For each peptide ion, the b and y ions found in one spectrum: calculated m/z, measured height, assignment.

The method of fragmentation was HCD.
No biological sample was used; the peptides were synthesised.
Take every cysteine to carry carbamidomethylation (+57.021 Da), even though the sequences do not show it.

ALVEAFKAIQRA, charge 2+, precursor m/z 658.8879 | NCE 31
185.128 75 b_2
487.299 42 y_4
517.293 34 y_9++
558.336 79 y_5
566.827 97 y_10++
623.369 43 y_11++
686.431 70 y_6
833.499 100 y_7
904.536 84 y_8
1033.579 100 y_9
1132.647 50 y_10

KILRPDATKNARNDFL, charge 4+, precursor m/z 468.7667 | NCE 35
132.102 71 y_1
242.186 4 b_2
256.189 1 b_4++
279.170 10 y_2
362.229 6 b_6++
394.197 5 y_3
397.748 3 b_7++
448.272 5 b_8++
455.609 1 b_12+++
489.262 33 y_8++
493.623 3 b_13+++
506.599 2 y_13+++
511.371 2 b_4
512.319 5 b_9++
531.966 100 b_14+++
544.294 12 y_14+++
575.304 13 y_10++
580.988 8 b_15+++
581.988 9 y_15+++
664.341 3 y_5
681.344 1 y_12++
723.451 8 b_6
735.378 8 y_6
759.395 1 y_13++
794.488 3 b_7
797.445 13 b_14++
849.421 8 y_7
895.536 5 b_8

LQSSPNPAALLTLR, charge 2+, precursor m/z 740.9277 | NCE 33
175.119 6 y_1
242.150 56 b_2
288.203 3 y_2
329.182 12 b_3
389.251 8 y_3
416.214 4 b_4
427.777 7 y_8++
484.798 1 y_9++
502.335 8 y_4
513.267 1 b_5
533.324 11 y_10++
576.840 4 y_11++
615.419 10 y_5
627.310 2 b_6
684.386 1 y_13++
686.456 10 y_6
757.493 6 y_7
795.400 1 b_8
854.546 60 y_8
866.437 1 b_9
968.589 10 y_9
1065.641 100 y_10
1152.674 18 y_11
1239.706 80 y_12

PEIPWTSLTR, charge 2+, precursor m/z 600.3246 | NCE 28
175.119 1 y_1
227.103 64 b_2
276.167 1 y_2
340.187 32 b_3
382.208 1 y_6++
389.251 1 y_3
430.735 14 y_7++
437.239 1 b_4
476.283 2 y_4
487.277 9 y_8++
577.330 4 y_5
623.319 1 b_5
724.366 1 b_6
763.410 5 y_6
811.398 1 b_7
860.462 100 y_7
973.547 11 y_8
1102.589 4 y_9

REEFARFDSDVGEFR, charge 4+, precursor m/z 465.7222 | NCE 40
175.119 71 y_1
226.119 3 y_3++
254.629 1 y_4++
286.151 5 b_2
322.187 64 y_2
395.204 10 b_6++
415.194 11 b_3
451.230 11 y_3
468.738 3 b_7++
508.251 80 y_4
526.251 57 b_8++
562.262 7 b_4
569.767 14 b_9++
607.320 9 y_5
627.281 100 b_10++
633.299 7 b_5
705.326 1 b_12++

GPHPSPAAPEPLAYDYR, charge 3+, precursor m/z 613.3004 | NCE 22
155.081 1 b_2
175.119 1 y_1
292.140 2 b_3
322.661 1 b_7++
338.182 14 y_2
358.180 13 b_8++
406.706 19 b_9++
449.227 100 y_7++
453.209 3 y_3
471.227 23 b_10++
476.225 1 b_5
513.748 4 y_8++
519.754 10 b_11++
562.275 66 y_9++
576.296 15 b_12++
597.793 5 y_10++
611.814 13 b_13++
616.273 19 y_4
644.315 10 b_7
687.310 23 y_5
693.346 2 b_14++
715.352 82 b_8
750.859 1 b_15++
800.394 7 y_6
812.405 2 b_9
897.446 57 y_7
941.448 38 b_10
1026.489 4 y_8
1123.542 6 y_9

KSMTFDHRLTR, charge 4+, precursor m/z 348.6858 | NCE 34
174.091 1 b_3++
175.119 14 y_1
216.134 2 b_2
228.142 6 y_5+++
266.484 1 y_6+++
273.180 4 y_4++
276.167 3 y_2
315.507 1 y_7+++
341.709 100 y_5++
347.175 2 b_3
389.251 7 y_3
399.222 14 y_6++
448.222 1 b_4
472.757 11 y_7++
523.281 17 y_8++
545.352 1 y_4
588.801 1 y_9++
797.438 1 y_6

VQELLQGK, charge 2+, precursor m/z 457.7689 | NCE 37
147.113 23 y_1
204.134 100 y_2
228.134 62 b_2
279.684 2 y_5++
332.193 97 y_3
357.177 15 b_3
445.277 91 y_4
470.261 2 b_4
558.361 56 y_5
687.404 60 y_6
815.462 13 y_7

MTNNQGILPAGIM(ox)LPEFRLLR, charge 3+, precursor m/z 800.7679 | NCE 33
175.119 16 y_1
233.095 15 b_2
288.203 2 y_2
347.138 6 b_3
352.732 1 y_5++
401.287 2 y_3
461.181 15 b_4
465.780 4 y_7++
522.322 1 y_8++
589.240 11 b_5
595.839 2 y_9++
646.261 3 b_6
652.381 1 y_10++
680.892 4 y_11++
704.457 6 y_5
716.411 3 y_12++
759.345 2 b_7
764.937 100 y_13++
821.479 69 y_14++
878.021 18 y_15++
906.532 76 y_16++
930.552 11 y_7
970.561 17 y_17++
1027.583 10 y_18++
1043.636 1 y_8
1084.604 6 y_19++
1135.128 1 y_20++
1528.867 1 y_13

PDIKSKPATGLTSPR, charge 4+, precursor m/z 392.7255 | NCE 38
136.589 6 y_2++
175.119 52 y_1
180.106 2 y_3++
213.087 73 b_2
230.629 2 y_4++
256.153 5 b_7+++
271.153 1 b_5++
272.172 79 y_2
326.171 13 b_3
335.200 2 b_6++
343.201 1 y_10+++
359.204 66 y_3
419.245 2 b_8++
454.266 5 b_4
460.251 100 y_4
498.280 5 b_10++
541.298 6 b_5
554.822 1 b_11++
573.336 3 y_5
630.357 4 y_6
669.393 4 b_6
766.446 2 b_7
837.483 2 b_8
899.495 5 y_9

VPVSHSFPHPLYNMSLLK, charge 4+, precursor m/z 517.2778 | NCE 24
147.113 2 y_1
197.128 3 b_2
260.197 1 y_2
260.648 1 b_5++
296.180 1 y_5++
296.197 1 b_3
304.164 1 b_6++
330.171 1 b_9+++
373.281 1 y_3
377.698 1 b_7++
400.217 2 b_11+++
426.224 1 b_8++
454.572 1 b_12+++
460.313 3 y_4
494.754 4 b_9++
516.274 1 y_13+++
520.288 1 b_5
539.802 14 y_9++
543.280 1 b_10++
561.961 1 y_14+++
590.971 4 y_15+++
591.353 1 y_5
599.822 1 b_11++
608.331 1 y_10++
623.994 11 y_16+++
656.345 100 y_17+++
681.354 1 b_12++
705.396 2 y_6
730.392 1 y_12++
738.375 3 b_13++
754.388 1 b_7
773.908 2 y_13++
803.895 1 b_14++
842.437 1 y_14++
847.411 1 b_15++
851.441 1 b_8
868.460 4 y_7
885.953 4 y_15++
903.953 1 b_16++
935.488 1 y_16++
981.544 1 y_8
988.500 1 b_9
1078.597 2 y_9
1312.708 1 y_11

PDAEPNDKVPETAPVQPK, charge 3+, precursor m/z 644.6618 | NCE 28
147.113 12 y_1
213.087 27 b_2
244.166 27 y_2
284.124 25 b_3
413.167 51 b_4
434.196 10 b_8++
483.766 98 y_9++
533.301 11 y_10++
568.345 32 y_5
624.262 6 b_6
682.820 7 b_13++
739.289 7 b_7
740.430 18 y_7
760.409 68 y_14++
824.931 8 y_15++
860.449 22 y_16++
867.384 25 b_8
869.473 8 y_8
917.963 21 y_17++
966.525 100 y_9
1065.594 5 y_10

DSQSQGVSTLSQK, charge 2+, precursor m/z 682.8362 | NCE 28
147.113 22 y_1
203.066 12 b_2
275.171 22 y_2
331.125 20 b_3
362.203 40 y_3
418.157 20 b_4
475.287 8 y_4
546.215 8 b_5
576.335 15 y_5
581.807 15 y_11++
603.237 8 b_6
663.367 70 y_6
702.305 13 b_7
762.436 15 y_7
819.457 100 y_8
947.516 27 y_9
1034.548 67 y_10

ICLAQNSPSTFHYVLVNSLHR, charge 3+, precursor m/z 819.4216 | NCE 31
175.119 20 y_1
274.122 100 b_2
387.206 39 b_3
458.243 13 b_4
626.337 16 y_5
725.405 12 y_6
760.354 12 b_13++
786.918 13 y_13++
835.444 67 y_14++
838.489 28 y_7
878.960 48 y_15++
935.982 49 y_16++
937.558 20 y_8
1000.011 38 y_17++
1035.529 94 y_18++
1092.071 81 y_19++
1100.621 21 y_9
1237.680 15 y_10
1384.748 8 y_11
1669.881 9 y_14